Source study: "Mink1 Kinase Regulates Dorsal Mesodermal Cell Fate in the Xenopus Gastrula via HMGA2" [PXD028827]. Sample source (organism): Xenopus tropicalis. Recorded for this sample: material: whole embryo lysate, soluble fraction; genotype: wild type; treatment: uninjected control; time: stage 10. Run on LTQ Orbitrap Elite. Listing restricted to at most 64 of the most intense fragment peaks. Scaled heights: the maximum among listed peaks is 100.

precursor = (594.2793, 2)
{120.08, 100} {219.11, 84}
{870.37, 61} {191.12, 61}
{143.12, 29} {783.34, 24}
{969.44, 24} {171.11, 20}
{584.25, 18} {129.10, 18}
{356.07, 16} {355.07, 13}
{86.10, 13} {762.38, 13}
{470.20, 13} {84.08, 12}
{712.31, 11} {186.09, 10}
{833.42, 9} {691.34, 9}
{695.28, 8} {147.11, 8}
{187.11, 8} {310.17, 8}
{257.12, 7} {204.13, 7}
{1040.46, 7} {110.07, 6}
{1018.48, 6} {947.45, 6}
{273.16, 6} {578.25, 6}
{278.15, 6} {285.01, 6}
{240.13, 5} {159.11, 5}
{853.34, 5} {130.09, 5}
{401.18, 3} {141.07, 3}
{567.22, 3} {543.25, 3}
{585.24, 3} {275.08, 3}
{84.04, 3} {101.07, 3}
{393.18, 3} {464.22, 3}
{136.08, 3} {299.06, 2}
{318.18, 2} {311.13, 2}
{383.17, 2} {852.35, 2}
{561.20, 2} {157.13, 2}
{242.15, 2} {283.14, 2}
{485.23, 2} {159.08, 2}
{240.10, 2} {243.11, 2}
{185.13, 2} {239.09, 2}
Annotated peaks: 84.04 (imm Q-NH3), 84.08 (imm K-NH3), 101.07 (imm Q), 120.08 (imm F), 129.10 (y1-H2O+), 130.09 (y1-NH3+), 136.08 (imm Y), 141.07 (internal SA-H2O), 143.12 (internal AV-CO), 147.11 (y1+), 159.08 (internal SA), 159.11 (internal VS-CO), 171.11 (internal AV), 187.11 (internal VS), 191.12 (a2+), 219.11 (b2+), 243.11 (internal QN), 275.08 (internal NC(cam)), 310.17 (y2+), 318.18 (b3+), 401.18 (internal SAQN), 470.20 (y3+), 567.22 (y4-NH3+), 584.25 (y4+), 585.24 (y4+ M+1), 695.28 (y5-NH3+), 712.31 (y5+), 783.34 (y6+), 853.34 (y7-NH3+), 870.37 (y7+), 969.44 (y8+)
Proposed peptides:
1. FAVSAQNC(cam)YK - very strong, 99%
Chemical formula: C52H78N14O16S
Precursor error: -0.0 ppm
Intensity explained: 75%
Species: Xenopus tropicalis
Residues the ladder does not order: F1-A2